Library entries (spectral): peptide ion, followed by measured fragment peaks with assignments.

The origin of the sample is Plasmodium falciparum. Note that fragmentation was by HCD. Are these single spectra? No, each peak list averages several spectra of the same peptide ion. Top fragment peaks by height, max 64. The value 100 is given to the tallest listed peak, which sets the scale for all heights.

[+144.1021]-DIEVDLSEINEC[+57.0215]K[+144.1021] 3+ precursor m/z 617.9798
101.072	6	?
102.055	27	Imm-E
110.072	23	?
129.103	13	?
136.077	50	?
145.109	27	intact tag
175.109	36	?
175.120	8	?
183.114	10	internal LS-H2O
197.130	8	?
199.073	13	internal SE-H2O
201.125	11	internal LS
215.141	7	?
217.083	13	internal SE
226.084	8	internal NE-H2O
228.136	8	internal IN
228.184	11	?
229.120	6	internal EV
244.095	11	internal NE
260.138	20	b1
288.193	12	?
291.217	96	y1
298.142	9	?
345.228	6	a2
362.254	6	?
388.234	6	?
402.250	6	?
404.302	25	?
420.260	12	?
422.219	6	?
451.249	61	y2
460.263	6	?
473.288	6	?
502.267	64	b3
519.332	16	?
535.304	11	?
544.325	6	?
562.282	19	y3-H2O
580.293	24	y3
590.277	6	?
591.309	9	?
602.340	9	?
606.325	8	?
615.361	6	?
632.417	11	?
634.829	9	?
649.348	8	?
677.310	15	y4-NH3
694.337	49	y4
705.305	5	?
714.360	6	?
716.364	100	b5
720.361	8	?
778.393	22	?
790.395	6	y5-NH3
807.422	12	y5
822.406	9	?
829.450	16	b6
835.378	35	?
898.472	18	b7-H2O
916.481	6	b7
948.462	8	?
950.464	7	?
1027.515	8	b8-H2O
Confidence: 0.99

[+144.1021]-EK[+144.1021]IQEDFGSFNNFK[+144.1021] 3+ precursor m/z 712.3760
110.071	4	?
145.106	5	intact tag
273.674	3	b2++
291.213	24	y1
330.219	5	b3++
380.248	7	?
394.248	15	b4++
407.218	3	y5++
438.281	16	y2
440.892	3	?
443.222	3	?
458.769	19	b5++
507.775	5	b6-NH3++
515.781	8	?
516.281	100	b6++
552.321	14	y3
575.818	5	?
589.813	28	b7++
614.330	9	?
618.325	43	b8++
646.988	3	?
647.850	4	?
648.339	4	?
649.333	4	y4-NH3
652.836	13	b9-H2O++
659.427	4	b3
661.841	22	b9++
662.834	4	?
666.364	32	y4
667.378	5	y4 M+1
679.632	4	?
680.362	3	?
688.807	3	?
700.357	3	?
700.690	7	?
701.034	8	?
701.353	5	?
706.371	20	prec-H2O+++
706.698	57	prec-NH3+++
721.365	4	?
726.369	7	b10-H2O++
735.391	3	?
735.891	3	?
787.474	4	?
792.398	11	b11++
813.430	16	y5
835.430	3	?
841.407	5	?
849.408	4	b12++
849.921	8	b12++ M+1
900.462	12	y6
922.952	4	b13++
931.969	3	?
940.461	4	y7-NH3
957.487	25	y7
987.505	4	?
988.022	4	?
988.474	3	?
996.014	12	?
1031.560	11	b6
1104.558	17	y8
1178.631	4	b7
1219.585	4	y9
1235.625	4	b8
Confidence: 0.98

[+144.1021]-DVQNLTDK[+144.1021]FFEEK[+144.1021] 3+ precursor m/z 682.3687
110.071	6	?
136.076	11	?
145.109	18	intact tag
163.119	4	?
188.152	14	?
260.137	18	b1
291.215	70	y1
331.210	4	a2
359.205	8	b2
420.257	17	y2
459.270	6	a3
487.264	21	b3
549.301	15	y3
557.318	6	?
557.821	8	?
558.321	100	y6++
601.305	23	b4
601.835	24	b8++
615.835	6	y7++
661.373	16	?
666.359	19	y8++
675.370	15	b9++
676.029	5	?
676.367	18	prec-H2O+++
676.696	31	prec-NH3+++
696.370	28	y4
714.392	12	b5
722.901	7	y9++
779.922	16	y10++
813.426	10	b11++
834.944	6	y11-H2O++
835.441	13	y11-NH3++
843.437	16	y5
843.950	10	y11++
846.446	3	?
849.431	4	?
877.946	6	b12++
893.487	14	y12++
930.465	17	b7
942.491	6	?
950.495	9	?
950.998	46	?
956.985	2	?
971.536	4	?
Confidence: 0.99

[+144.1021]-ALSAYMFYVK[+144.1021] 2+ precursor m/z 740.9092
125.071	6	?
129.065	5	?
130.065	8	?
132.080	5	?
136.076	49	Imm-Y
145.109	21	intact tag
155.081	6	?
160.075	5	?
183.149	6	?
185.092	8	?
188.151	6	a1
201.122	6	internal LS
207.112	7	?
213.087	18	?
216.146	12	b1
222.127	5	?
223.108	11	?
246.193	10	?
267.148	7	?
277.118	6	?
278.113	6	?
284.124	8	?
291.215	100	y1
318.143	5	?
320.124	5	?
329.230	11	b2
345.224	7	?
348.236	8	?
370.256	10	?
386.262	7	?
388.268	92	a3
390.283	53	y2
398.252	32	b3-H2O
404.263	11	?
404.298	6	?
416.263	12	b3
438.284	6	?
469.290	37	b4-H2O
485.285	5	?
487.300	17	b4
502.312	7	?
534.301	9	?
550.315	10	?
553.347	36	y3
559.333	33	?
561.299	12	?
575.331	6	?
622.369	13	a5
637.346	33	?
642.371	12	?
650.364	31	b5
674.386	11	?
690.374	13	?
700.415	28	y4
706.369	14	?
750.431	17	?
781.404	12	b6
831.453	20	y5
844.489	5	?
863.514	11	?
901.507	8	?
928.473	7	b7
994.519	10	y6
1073.649	5	?
Confidence: 0.99

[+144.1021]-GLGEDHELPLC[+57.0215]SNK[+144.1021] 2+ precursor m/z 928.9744
110.072	12	Imm-H
129.103	6	?
136.076	10	?
145.109	22	intact tag
147.113	4	?
173.512	5	?
175.108	5	?
175.120	8	?
183.150	6	internal LP-CO
202.131	7	b1
211.145	4	internal LP
216.099	6	?
228.183	10	?
259.154	5	?
272.174	10	?
276.156	5	?
287.221	7	a2
291.216	51	y1
298.178	4	?
308.174	5	?
313.152	4	?
315.217	9	b2
351.204	4	?
362.137	5	?
372.238	13	b3
382.138	4	internal EDH
388.233	4	y2-NH3
388.269	5	?
404.299	8	?
405.260	15	y2
426.236	7	?
473.287	5	a4
492.292	22	y3
501.282	20	b4
518.308	6	?
531.291	6	?
586.266	5	?
598.298	4	b5-H2O
616.309	74	b5
635.296	5	y4-NH3
652.323	27	y4
713.422	7	?
725.372	11	a6
753.368	22	b6
765.411	8	y5
787.445	5	?
828.416	4	y13++
845.435	9	y6-NH3
854.416	13	a7
861.465	4	?
862.461	100	y6
879.485	4	?
882.411	52	b7
884.407	4	?
919.467	5	?
919.970	11	prec-H2O++
967.502	8	a8
975.546	26	y7
977.490	5	b8-H2O
995.495	34	b8
1104.589	11	y8
1205.630	6	b10
1241.650	19	y9
1712.838	5	?
Confidence: 0.99

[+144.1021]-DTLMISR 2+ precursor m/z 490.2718
136.076	5	?
145.108	3	intact tag
158.092	11	y1-NH3
173.518	2	?
175.119	31	y1
187.144	3	internal TL-CO
188.150	16	?
199.071	2	?
201.124	2	internal IS
202.118	2	?
215.139	4	internal TL
217.137	4	?
227.114	2	?
240.098	2	?
244.140	1	y2-H2O
245.124	14	y2-NH3
260.136	24	b1
262.151	7	y2
278.147	1	?
291.215	8	?
312.155	8	?
317.158	2	?
330.166	9	?
333.189	4	a2
343.174	3	b2-H2O
346.180	4	internal TLM
351.014	4	?
358.208	6	y3-NH3
361.184	13	b2
375.235	10	y3
378.248	2	?
388.269	6	?
402.247	8	?
419.004	3	?
420.257	3	?
428.264	3	?
430.242	15	?
437.014	3	?
446.274	11	a3
455.025	3	?
456.258	5	b3-H2O
461.208	6	?
468.258	6	?
472.263	3	?
474.268	32	b3
481.267	24	prec-H2O++
488.264	1	y4-H2O
506.276	28	y4
533.343	6	?
577.314	8	a4
587.299	2	b4-H2O
605.309	33	b4
619.360	23	y5
676.381	6	?
690.397	2	a5
702.398	6	y6-H2O
718.393	6	b5
720.407	64	y6
787.415	1	b6-H2O
791.406	3	?
805.425	3	b6
817.424	9	?
819.412	1	?
835.435	100	?
Confidence: 0.99